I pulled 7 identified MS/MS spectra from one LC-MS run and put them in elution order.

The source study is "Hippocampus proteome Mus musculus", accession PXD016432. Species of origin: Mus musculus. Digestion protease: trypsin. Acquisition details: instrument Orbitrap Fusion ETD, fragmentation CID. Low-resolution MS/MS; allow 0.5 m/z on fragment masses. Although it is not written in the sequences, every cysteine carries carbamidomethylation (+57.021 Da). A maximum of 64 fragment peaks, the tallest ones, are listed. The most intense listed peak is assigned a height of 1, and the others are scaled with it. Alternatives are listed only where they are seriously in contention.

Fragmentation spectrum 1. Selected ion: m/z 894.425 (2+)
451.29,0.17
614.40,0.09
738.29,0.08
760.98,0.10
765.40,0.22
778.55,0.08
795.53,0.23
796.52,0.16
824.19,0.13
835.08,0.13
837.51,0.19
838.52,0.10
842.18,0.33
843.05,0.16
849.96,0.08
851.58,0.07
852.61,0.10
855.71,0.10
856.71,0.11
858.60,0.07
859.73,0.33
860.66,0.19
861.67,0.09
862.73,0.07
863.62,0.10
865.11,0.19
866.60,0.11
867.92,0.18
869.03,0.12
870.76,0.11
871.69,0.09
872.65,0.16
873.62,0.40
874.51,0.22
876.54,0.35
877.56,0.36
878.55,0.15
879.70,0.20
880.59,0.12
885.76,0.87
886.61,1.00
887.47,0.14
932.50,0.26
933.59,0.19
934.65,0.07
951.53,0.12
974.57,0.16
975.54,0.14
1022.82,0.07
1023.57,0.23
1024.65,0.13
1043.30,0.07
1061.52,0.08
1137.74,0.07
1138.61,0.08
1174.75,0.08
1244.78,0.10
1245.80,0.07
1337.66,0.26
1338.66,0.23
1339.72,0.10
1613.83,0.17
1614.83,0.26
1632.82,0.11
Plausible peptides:
1) RMISSYVGENAEFER, 0.90
Theoretical neutral mass: 1786.8308 Da
Source protein: Succinyl-CoA:3-ketoacid coenzyme A transferase 1, mitochondrial (Oxct1, Q9D0K2)
Position in protein: 110-124
Organism: Mus musculus
Observed mass: 1786.835 Da
Labelled peaks:
451.29,0.17 y3
614.40,0.09 ?
738.29,0.08 b6
760.98,0.10 ?
765.40,0.22 y6
778.55,0.08 ?
795.53,0.23 ?
796.52,0.16 ?
824.19,0.13 ?
835.08,0.13 ?
837.51,0.19 b7
838.52,0.10 b7 13C
842.18,0.33 ?
843.05,0.16 ?
849.96,0.08 ?
851.58,0.07 ?
852.61,0.10 ?
855.71,0.10 ?
856.71,0.11 ?
858.60,0.07 ?
859.73,0.33 ?
860.66,0.19 ?
861.67,0.09 ?
862.73,0.07 ?
863.62,0.10 ?
865.11,0.19 ?
866.60,0.11 ?
867.92,0.18 ?
869.03,0.12 ?
870.76,0.11 ?
871.69,0.09 ?
872.65,0.16 ?
873.62,0.40 ?
874.51,0.22 ?
876.54,0.35 b8-H2O
877.56,0.36 ?
878.55,0.15 ?
879.70,0.20 ?
880.59,0.12 ?
885.76,0.87 precursor-H2O++
886.61,1.00 ?
887.47,0.14 ?
932.50,0.26 ?
933.59,0.19 ?
934.65,0.07 ?
951.53,0.12 y8
974.57,0.16 ?
975.54,0.14 ?
1022.82,0.07 ?
1023.57,0.23 b9
1024.65,0.13 b9 13C
1043.30,0.07 ?
1061.52,0.08 ?
1137.74,0.07 b10
1138.61,0.08 ?
1174.75,0.08 ?
1244.78,0.10 ?
1245.80,0.07 ?
1337.66,0.26 b12
1338.66,0.23 b12 13C
1339.72,0.10 ?
1613.83,0.17 b14
1614.83,0.26 ?
1632.82,0.11 ?

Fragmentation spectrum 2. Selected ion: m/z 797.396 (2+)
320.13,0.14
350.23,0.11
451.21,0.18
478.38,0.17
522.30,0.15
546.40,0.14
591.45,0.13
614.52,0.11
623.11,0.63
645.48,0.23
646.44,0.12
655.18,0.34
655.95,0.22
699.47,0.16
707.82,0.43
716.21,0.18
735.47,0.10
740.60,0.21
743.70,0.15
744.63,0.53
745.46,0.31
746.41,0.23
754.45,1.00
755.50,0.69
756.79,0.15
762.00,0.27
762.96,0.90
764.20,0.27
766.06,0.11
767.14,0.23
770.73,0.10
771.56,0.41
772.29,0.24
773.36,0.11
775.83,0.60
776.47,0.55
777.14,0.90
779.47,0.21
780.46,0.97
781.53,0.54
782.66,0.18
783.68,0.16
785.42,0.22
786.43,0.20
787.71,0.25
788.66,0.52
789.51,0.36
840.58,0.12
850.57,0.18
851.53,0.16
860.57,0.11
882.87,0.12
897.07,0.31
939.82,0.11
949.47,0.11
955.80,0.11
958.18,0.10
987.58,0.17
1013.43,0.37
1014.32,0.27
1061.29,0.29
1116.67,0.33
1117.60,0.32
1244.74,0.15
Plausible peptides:
1) YWKEQDVVQGWR, 0.99
Theoretical neutral mass: 1592.7736 Da
Source protein: Microtubule-associated protein 1A (Map1a, Q9QYR6)
Position in protein: 1620-1631
Organism: Mus musculus
Observed mass: 1592.777 Da
Labelled peaks:
320.13,0.14 ?
350.23,0.11 b2
451.21,0.18 ?
478.38,0.17 b3
522.30,0.15 ?
546.40,0.14 y4
591.45,0.13 ?
614.52,0.11 ?
623.11,0.63 y10++
645.48,0.23 y5
646.44,0.12 y5 13C
655.18,0.34 ?
655.95,0.22 ?
699.47,0.16 ?
707.82,0.43 ?
716.21,0.18 y11++
735.47,0.10 b5
740.60,0.21 ?
743.70,0.15 ?
744.63,0.53 y6
745.46,0.31 y6 13C
746.41,0.23 ?
754.45,1.00 ?
755.50,0.69 ?
756.79,0.15 ?
762.00,0.27 ?
762.96,0.90 ?
764.20,0.27 ?
766.06,0.11 ?
767.14,0.23 ?
770.73,0.10 ?
771.56,0.41 ?
772.29,0.24 ?
773.36,0.11 ?
775.83,0.60 ?
776.47,0.55 ?
777.14,0.90 ?
779.47,0.21 ?
780.46,0.97 ?
781.53,0.54 ?
782.66,0.18 ?
783.68,0.16 ?
785.42,0.22 ?
786.43,0.20 ?
787.71,0.25 ?
788.66,0.52 precursor-H2O++
789.51,0.36 ?
840.58,0.12 ?
850.57,0.18 b6
851.53,0.16 ?
860.57,0.11 ?
882.87,0.12 ?
897.07,0.31 ?
939.82,0.11 ?
949.47,0.11 b7
955.80,0.11 ?
958.18,0.10 ?
987.58,0.17 y8
1013.43,0.37 ?
1014.32,0.27 ?
1061.29,0.29 ?
1116.67,0.33 y9
1117.60,0.32 ?
1244.74,0.15 y10

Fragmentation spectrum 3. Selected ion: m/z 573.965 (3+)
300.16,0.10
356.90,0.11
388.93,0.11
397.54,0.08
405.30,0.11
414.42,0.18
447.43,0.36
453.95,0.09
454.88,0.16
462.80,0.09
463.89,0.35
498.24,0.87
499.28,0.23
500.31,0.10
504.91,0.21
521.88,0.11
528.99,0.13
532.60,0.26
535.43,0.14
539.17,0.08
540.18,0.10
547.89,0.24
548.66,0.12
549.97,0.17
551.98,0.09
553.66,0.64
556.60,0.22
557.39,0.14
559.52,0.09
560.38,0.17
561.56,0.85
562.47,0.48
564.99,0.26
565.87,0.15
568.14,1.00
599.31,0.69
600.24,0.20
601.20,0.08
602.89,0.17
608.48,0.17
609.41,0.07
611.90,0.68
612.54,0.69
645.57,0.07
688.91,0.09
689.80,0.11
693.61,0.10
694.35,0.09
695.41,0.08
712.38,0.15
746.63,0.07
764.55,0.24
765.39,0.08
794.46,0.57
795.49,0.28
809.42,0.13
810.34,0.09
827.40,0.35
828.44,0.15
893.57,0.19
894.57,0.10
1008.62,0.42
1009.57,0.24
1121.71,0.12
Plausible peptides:
1) SGSPAPAEPVDPNRGLR, 0.90
Theoretical neutral mass: 1718.8700 Da
Source protein: BAI1-associated protein 3 (Baiap3, Q80TT2)
Position in protein: 76-92
Organism: Mus musculus
Observed mass: 1718.873 Da
Labelled peaks:
300.16,0.10 ?
356.90,0.11 y6++
388.93,0.11 b9-H2O++
397.54,0.08 b9++
405.30,0.11 ?
414.42,0.18 y7++
447.43,0.36 b10++
453.95,0.09 ?
454.88,0.16 ?
462.80,0.09 ?
463.89,0.35 y8++
498.24,0.87 ?
499.28,0.23 ?
500.31,0.10 ?
504.91,0.21 b11++
521.88,0.11 ?
528.99,0.13 ?
532.60,0.26 ?
535.43,0.14 ?
539.17,0.08 ?
540.18,0.10 ?
547.89,0.24 ?
548.66,0.12 ?
549.97,0.17 ?
551.98,0.09 ?
553.66,0.64 b12++
556.60,0.22 ?
557.39,0.14 ?
559.52,0.09 ?
560.38,0.17 ?
561.56,0.85 ?
562.47,0.48 ?
564.99,0.26 ?
565.87,0.15 ?
568.14,1.00 ?
599.31,0.69 ?
600.24,0.20 ?
601.20,0.08 ?
602.89,0.17 ?
608.48,0.17 ?
609.41,0.07 ?
611.90,0.68 ?
612.54,0.69 y11++
645.57,0.07 ?
688.91,0.09 ?
689.80,0.11 ?
693.61,0.10 ?
694.35,0.09 ?
695.41,0.08 ?
712.38,0.15 y6
746.63,0.07 ?
764.55,0.24 ?
765.39,0.08 ?
794.46,0.57 b9
795.49,0.28 b9 13C
809.42,0.13 y7-H2O
810.34,0.09 ?
827.40,0.35 y7
828.44,0.15 y7 13C
893.57,0.19 b10
894.57,0.10 b10 13C
1008.62,0.42 b11
1009.57,0.24 b11 13C
1121.71,0.12 ?

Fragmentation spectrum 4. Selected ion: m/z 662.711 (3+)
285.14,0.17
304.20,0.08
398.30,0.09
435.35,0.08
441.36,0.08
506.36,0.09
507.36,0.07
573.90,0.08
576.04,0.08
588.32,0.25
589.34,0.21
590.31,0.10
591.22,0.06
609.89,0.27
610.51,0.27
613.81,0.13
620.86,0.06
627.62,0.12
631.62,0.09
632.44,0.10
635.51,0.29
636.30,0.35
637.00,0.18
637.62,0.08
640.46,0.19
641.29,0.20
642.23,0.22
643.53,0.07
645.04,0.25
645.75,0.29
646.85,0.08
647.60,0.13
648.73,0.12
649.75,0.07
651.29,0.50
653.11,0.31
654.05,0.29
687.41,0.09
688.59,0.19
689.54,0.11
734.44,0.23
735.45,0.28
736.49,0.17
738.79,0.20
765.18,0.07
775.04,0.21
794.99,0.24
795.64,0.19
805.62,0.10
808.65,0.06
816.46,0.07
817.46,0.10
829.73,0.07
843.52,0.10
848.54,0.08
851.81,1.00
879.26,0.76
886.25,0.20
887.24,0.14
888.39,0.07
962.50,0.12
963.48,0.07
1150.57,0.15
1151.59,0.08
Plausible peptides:
1) FHLLVANRDFIDSVLVK, 0.90
Theoretical neutral mass: 1985.1098 Da
Source protein: TOM1-like protein 2 (Tom1l2, Q5SRX1)
Position in protein: 85-101
Organism: Mus musculus
Observed mass: 1985.111 Da
Labelled peaks:
285.14,0.17 b2
304.20,0.08 ?
398.30,0.09 b7++ or b3
435.35,0.08 ?
441.36,0.08 ?
506.36,0.09 ?
507.36,0.07 ?
573.90,0.08 ?
576.04,0.08 ?
588.32,0.25 ?
589.34,0.21 ?
590.31,0.10 ?
591.22,0.06 ?
609.89,0.27 ?
610.51,0.27 ?
613.81,0.13 ?
620.86,0.06 ?
627.62,0.12 ?
631.62,0.09 ?
632.44,0.10 ?
635.51,0.29 ?
636.30,0.35 ?
637.00,0.18 ?
637.62,0.08 ?
640.46,0.19 ?
641.29,0.20 ?
642.23,0.22 y6-H2O
643.53,0.07 ?
645.04,0.25 ?
645.75,0.29 ?
646.85,0.08 ?
647.60,0.13 ?
648.73,0.12 ?
649.75,0.07 ?
651.29,0.50 ?
653.11,0.31 y11++
654.05,0.29 ?
687.41,0.09 ?
688.59,0.19 ?
689.54,0.11 ?
734.44,0.23 ?
735.45,0.28 ?
736.49,0.17 ?
738.79,0.20 y13++
765.18,0.07 b13++
775.04,0.21 ?
794.99,0.24 y14++
795.64,0.19 ?
805.62,0.10 ?
808.65,0.06 ?
816.46,0.07 ?
817.46,0.10 ?
829.73,0.07 ?
843.52,0.10 ?
848.54,0.08 ?
851.81,1.00 y15++
879.26,0.76 ?
886.25,0.20 ?
887.24,0.14 ?
888.39,0.07 ?
962.50,0.12 ?
963.48,0.07 ?
1150.57,0.15 ?
1151.59,0.08 ?

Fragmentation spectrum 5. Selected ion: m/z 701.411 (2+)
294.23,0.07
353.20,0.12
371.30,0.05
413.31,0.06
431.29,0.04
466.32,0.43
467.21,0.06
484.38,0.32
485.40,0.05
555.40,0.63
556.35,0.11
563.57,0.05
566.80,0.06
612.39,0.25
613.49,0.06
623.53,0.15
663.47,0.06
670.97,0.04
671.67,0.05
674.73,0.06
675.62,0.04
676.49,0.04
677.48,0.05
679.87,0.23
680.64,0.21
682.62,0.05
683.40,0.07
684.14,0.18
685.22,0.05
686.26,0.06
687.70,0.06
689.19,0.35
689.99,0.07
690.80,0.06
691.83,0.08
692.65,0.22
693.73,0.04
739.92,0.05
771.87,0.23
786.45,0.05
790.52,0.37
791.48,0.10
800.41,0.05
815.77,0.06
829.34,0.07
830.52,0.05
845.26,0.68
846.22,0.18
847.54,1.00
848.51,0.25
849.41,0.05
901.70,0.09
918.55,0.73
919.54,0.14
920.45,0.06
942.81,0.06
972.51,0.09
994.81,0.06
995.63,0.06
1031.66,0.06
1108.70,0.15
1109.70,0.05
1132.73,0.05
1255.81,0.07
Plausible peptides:
1) RLTLAQLQRM(ox)R, 0.99
Theoretical neutral mass: 1400.8034 Da
Source protein: Pleckstrin homology domain-containing family G member 6 (Plekhg6, Q8R0J1)
Position in protein: 761-771
Organism: Mus musculus
Observed mass: 1400.807 Da
Labelled peaks:
294.23,0.07 ?
353.20,0.12 b3-H2O
371.30,0.05 b3
413.31,0.06 ?
431.29,0.04 ?
466.32,0.43 b4-H2O
467.21,0.06 ?
484.38,0.32 b4
485.40,0.05 b4 13C
555.40,0.63 b5
556.35,0.11 b5 13C
563.57,0.05 ?
566.80,0.06 ?
612.39,0.25 ?
613.49,0.06 ?
623.53,0.15 y10++
663.47,0.06 ?
670.97,0.04 ?
671.67,0.05 ?
674.73,0.06 ?
675.62,0.04 ?
676.49,0.04 ?
677.48,0.05 ?
679.87,0.23 ?
680.64,0.21 ?
682.62,0.05 ?
683.40,0.07 b6
684.14,0.18 ?
685.22,0.05 ?
686.26,0.06 ?
687.70,0.06 ?
689.19,0.35 ?
689.99,0.07 ?
690.80,0.06 ?
691.83,0.08 ?
692.65,0.22 precursor-H2O++
693.73,0.04 ?
739.92,0.05 ?
771.87,0.23 ?
786.45,0.05 ?
790.52,0.37 ?
791.48,0.10 ?
800.41,0.05 ?
815.77,0.06 ?
829.34,0.07 ?
830.52,0.05 ?
845.26,0.68 ?
846.22,0.18 ?
847.54,1.00 y6
848.51,0.25 y6 13C
849.41,0.05 ?
901.70,0.09 ?
918.55,0.73 y7
919.54,0.14 y7 13C
920.45,0.06 ?
942.81,0.06 ?
972.51,0.09 ?
994.81,0.06 ?
995.63,0.06 ?
1031.66,0.06 y8
1108.70,0.15 ?
1109.70,0.05 ?
1132.73,0.05 y9
1255.81,0.07 ?

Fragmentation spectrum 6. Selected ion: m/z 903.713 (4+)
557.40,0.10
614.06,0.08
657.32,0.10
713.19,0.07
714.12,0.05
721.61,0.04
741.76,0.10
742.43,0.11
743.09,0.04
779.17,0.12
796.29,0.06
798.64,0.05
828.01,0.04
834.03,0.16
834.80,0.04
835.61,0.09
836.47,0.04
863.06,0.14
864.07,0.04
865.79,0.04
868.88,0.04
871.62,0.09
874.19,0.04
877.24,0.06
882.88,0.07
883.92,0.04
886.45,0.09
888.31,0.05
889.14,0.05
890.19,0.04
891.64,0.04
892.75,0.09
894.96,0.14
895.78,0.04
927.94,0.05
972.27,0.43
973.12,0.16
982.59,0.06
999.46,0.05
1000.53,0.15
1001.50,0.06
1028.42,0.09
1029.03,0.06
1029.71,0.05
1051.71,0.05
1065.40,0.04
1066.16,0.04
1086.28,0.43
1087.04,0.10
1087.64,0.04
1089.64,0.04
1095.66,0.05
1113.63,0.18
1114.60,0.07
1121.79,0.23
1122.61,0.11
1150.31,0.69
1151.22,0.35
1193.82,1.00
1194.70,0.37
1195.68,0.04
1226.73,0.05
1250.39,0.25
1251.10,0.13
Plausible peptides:
1) EAALKESGDVLLSGADIFAELGEVISGAKPAHCEK, 0.90
Theoretical neutral mass: 3610.8189 Da
Source protein: Ketimine reductase mu-crystallin (Crym, O54983)
Position in protein: 251-285
Organism: Mus musculus
Observed mass: 3610.823 Da
Labelled peaks:
557.40,0.10 b11++
614.06,0.08 b12++
657.32,0.10 b13++
713.19,0.07 ?
714.12,0.05 ?
721.61,0.04 ?
741.76,0.10 ?
742.43,0.11 ?
743.09,0.04 ?
779.17,0.12 b16++
796.29,0.06 ?
798.64,0.05 ?
828.01,0.04 ?
834.03,0.16 y24+++
834.80,0.04 ?
835.61,0.09 b17++
836.47,0.04 ?
863.06,0.14 y16++
864.07,0.04 ?
865.79,0.04 ?
868.88,0.04 ?
871.62,0.09 y25+++
874.19,0.04 ?
877.24,0.06 ?
882.88,0.07 ?
883.92,0.04 ?
886.45,0.09 ?
888.31,0.05 ?
889.14,0.05 ?
890.19,0.04 ?
891.64,0.04 ?
892.75,0.09 ?
894.96,0.14 ?
895.78,0.04 ?
927.94,0.05 ?
972.27,0.43 y18++
973.12,0.16 ?
982.59,0.06 b10-H2O
999.46,0.05 ?
1000.53,0.15 b10
1001.50,0.06 b10 13C
1028.42,0.09 ?
1029.03,0.06 ?
1029.71,0.05 ?
1051.71,0.05 ?
1065.40,0.04 ?
1066.16,0.04 ?
1086.28,0.43 y20++
1087.04,0.10 ?
1087.64,0.04 ?
1089.64,0.04 ?
1095.66,0.05 b11-H2O
1113.63,0.18 b11
1114.60,0.07 b11 13C
1121.79,0.23 y21++
1122.61,0.11 ?
1150.31,0.69 y22++
1151.22,0.35 ?
1193.82,1.00 y23++
1194.70,0.37 ?
1195.68,0.04 ?
1226.73,0.05 b12
1250.39,0.25 y24++
1251.10,0.13 ?

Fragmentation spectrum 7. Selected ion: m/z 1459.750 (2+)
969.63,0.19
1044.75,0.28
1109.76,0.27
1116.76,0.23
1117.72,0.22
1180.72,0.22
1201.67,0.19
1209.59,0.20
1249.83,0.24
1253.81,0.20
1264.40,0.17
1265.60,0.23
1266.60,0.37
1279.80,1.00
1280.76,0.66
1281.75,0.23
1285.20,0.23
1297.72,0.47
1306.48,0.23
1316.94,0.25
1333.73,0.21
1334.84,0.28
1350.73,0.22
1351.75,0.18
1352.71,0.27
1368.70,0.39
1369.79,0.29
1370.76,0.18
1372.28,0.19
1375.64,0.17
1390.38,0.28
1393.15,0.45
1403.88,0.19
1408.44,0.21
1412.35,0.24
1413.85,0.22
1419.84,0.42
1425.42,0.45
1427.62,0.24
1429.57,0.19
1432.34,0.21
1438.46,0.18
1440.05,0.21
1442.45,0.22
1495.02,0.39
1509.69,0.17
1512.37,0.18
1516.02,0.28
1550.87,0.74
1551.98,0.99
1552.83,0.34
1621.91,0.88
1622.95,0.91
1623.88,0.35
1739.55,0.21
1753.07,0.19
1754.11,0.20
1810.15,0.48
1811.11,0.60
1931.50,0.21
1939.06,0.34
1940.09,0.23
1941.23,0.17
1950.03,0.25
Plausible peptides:
1) TADTPFSLFEGMAGTIYFLADLLVPTK, 0.90
Theoretical neutral mass: 2917.4823 Da
Source protein: Glutathione S-transferase LANCL1 (Lancl1, O89112)
Position in protein: 365-391
Organism: Mus musculus
Observed mass: 2917.485 Da
Labelled peaks:
969.63,0.19 y9
1044.75,0.28 ?
1109.76,0.27 b10
1116.76,0.23 y10
1117.72,0.22 ?
1180.72,0.22 ?
1201.67,0.19 ?
1209.59,0.20 ?
1249.83,0.24 ?
1253.81,0.20 ?
1264.40,0.17 ?
1265.60,0.23 ?
1266.60,0.37 ?
1279.80,1.00 y11
1280.76,0.66 y11 13C
1281.75,0.23 ?
1285.20,0.23 ?
1297.72,0.47 b12
1306.48,0.23 ?
1316.94,0.25 ?
1333.73,0.21 ?
1334.84,0.28 ?
1350.73,0.22 b13-H2O
1351.75,0.18 b13-H2O 13C
1352.71,0.27 ?
1368.70,0.39 b13
1369.79,0.29 b13 13C
1370.76,0.18 ?
1372.28,0.19 ?
1375.64,0.17 ?
1390.38,0.28 ?
1393.15,0.45 y12
1403.88,0.19 ?
1408.44,0.21 ?
1412.35,0.24 ?
1413.85,0.22 ?
1419.84,0.42 ?
1425.42,0.45 ?
1427.62,0.24 ?
1429.57,0.19 ?
1432.34,0.21 ?
1438.46,0.18 ?
1440.05,0.21 ?
1442.45,0.22 ?
1495.02,0.39 ?
1509.69,0.17 ?
1512.37,0.18 ?
1516.02,0.28 ?
1550.87,0.74 y14
1551.98,0.99 ?
1552.83,0.34 ?
1621.91,0.88 y15
1622.95,0.91 y15 13C
1623.88,0.35 ?
1739.55,0.21 ?
1753.07,0.19 y16
1754.11,0.20 y16 13C
1810.15,0.48 y17
1811.11,0.60 y17 13C
1931.50,0.21 ?
1939.06,0.34 y18
1940.09,0.23 y18 13C
1941.23,0.17 ?
1950.03,0.25 b18